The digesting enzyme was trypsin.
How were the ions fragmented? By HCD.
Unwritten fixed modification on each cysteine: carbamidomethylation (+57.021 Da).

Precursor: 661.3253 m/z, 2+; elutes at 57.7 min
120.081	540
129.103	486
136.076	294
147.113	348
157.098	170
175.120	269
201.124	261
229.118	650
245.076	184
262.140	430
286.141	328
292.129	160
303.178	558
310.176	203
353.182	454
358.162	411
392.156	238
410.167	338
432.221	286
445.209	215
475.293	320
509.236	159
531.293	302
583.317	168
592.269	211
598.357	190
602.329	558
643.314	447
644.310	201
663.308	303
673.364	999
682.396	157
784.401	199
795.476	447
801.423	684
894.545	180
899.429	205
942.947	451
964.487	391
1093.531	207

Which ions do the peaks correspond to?
y1 at 175.120, y2 at 303.178, y3 at 432.221, y4 at 531.293, y5 at 602.329, y6 at 673.364, y7 at 801.423, y8 at 964.487, y9 at 1093.531, b2 at 229.118, b3 at 358.162, y7-NH3 at 784.401, a2 at 201.124, internal DE at 245.076, internal YQ at 292.129, immonium Y at 136.076

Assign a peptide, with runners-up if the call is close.
LDEYQAAVEQR
Chance of being right: 99%